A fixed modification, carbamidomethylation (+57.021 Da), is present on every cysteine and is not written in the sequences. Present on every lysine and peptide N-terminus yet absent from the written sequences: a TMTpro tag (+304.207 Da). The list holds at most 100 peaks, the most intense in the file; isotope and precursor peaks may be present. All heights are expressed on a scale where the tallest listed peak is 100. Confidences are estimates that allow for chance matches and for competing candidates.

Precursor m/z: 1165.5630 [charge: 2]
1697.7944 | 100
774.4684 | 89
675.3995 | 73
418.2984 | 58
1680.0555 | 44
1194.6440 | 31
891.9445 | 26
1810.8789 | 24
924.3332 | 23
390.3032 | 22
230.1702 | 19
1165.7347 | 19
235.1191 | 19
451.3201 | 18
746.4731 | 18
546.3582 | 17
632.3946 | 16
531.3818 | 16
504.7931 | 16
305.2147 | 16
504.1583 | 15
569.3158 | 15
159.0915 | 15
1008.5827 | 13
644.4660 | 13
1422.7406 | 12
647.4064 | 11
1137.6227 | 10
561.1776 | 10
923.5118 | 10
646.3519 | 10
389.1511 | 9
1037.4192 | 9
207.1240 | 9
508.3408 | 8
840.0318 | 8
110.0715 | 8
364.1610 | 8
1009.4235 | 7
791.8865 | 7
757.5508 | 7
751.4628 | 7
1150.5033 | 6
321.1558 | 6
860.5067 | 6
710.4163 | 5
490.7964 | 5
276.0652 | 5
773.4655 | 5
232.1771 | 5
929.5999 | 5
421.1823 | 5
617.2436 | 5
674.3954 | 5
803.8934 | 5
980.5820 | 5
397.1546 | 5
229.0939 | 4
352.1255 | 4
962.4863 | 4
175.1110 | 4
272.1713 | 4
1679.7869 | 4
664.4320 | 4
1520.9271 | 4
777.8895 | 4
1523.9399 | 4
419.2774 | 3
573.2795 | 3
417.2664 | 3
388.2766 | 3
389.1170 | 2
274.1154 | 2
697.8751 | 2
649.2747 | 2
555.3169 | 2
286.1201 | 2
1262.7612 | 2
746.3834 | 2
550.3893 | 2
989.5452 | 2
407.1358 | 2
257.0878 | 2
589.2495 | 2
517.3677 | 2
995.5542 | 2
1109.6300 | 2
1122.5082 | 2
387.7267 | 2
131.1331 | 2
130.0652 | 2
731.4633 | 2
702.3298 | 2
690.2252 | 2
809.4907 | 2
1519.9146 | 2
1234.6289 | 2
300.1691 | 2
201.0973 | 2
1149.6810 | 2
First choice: LQEVPHEGPMCDLLWSD (confident, 99%)
Modifications: only the fixed ones; Chemical formula: C96[13C]7H157N23[15N]2O32S2; Monoisotopic mass: 2329.1043 Da; Error: +3.0 ppm; Share of listed intensity explained: 59%; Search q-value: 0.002
Peaks accounted for:
- 110.0715: immonium H
- 131.1331: tag reporter
- 159.0915: immonium W
- 207.1240: int(PH-CO)
- 235.1191: int(PH)
- 276.0652: int(CD)
- 286.1201: int(GPM)
- 300.1691: int(LW)
- 305.2147: cleaved tag
- 364.1610: int(PHE)
- 389.1511: int(CDL)
- 390.3032: a1
- 418.2984: b1
- 421.1823: int(PHEG)
- 504.1583: int(PMCD)
- 546.3582: b2
- 617.2436: int(PMCDL)
- 646.3519: b9++
- 647.4064: a3
- 649.2747: int(PHEGPM)
- 675.3995: b3
- 746.4731: a4
- 774.4684: b4
- 791.8865: b11++
- 962.4863: b14++
- 980.5820: a6
- 1008.5827: b6
- 1109.6300: a7
- 1137.6227: b7
- 1194.6440: b8
- 1422.7406: b10
- 1679.7869: b12-H2O
- 1697.7944: b12
- 1810.8789: b13

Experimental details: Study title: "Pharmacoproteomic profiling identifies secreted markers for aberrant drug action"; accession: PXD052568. The sample comes from Homo sapiens. Sample conditions: strain: HepaRG. For digestion, trypsin was used.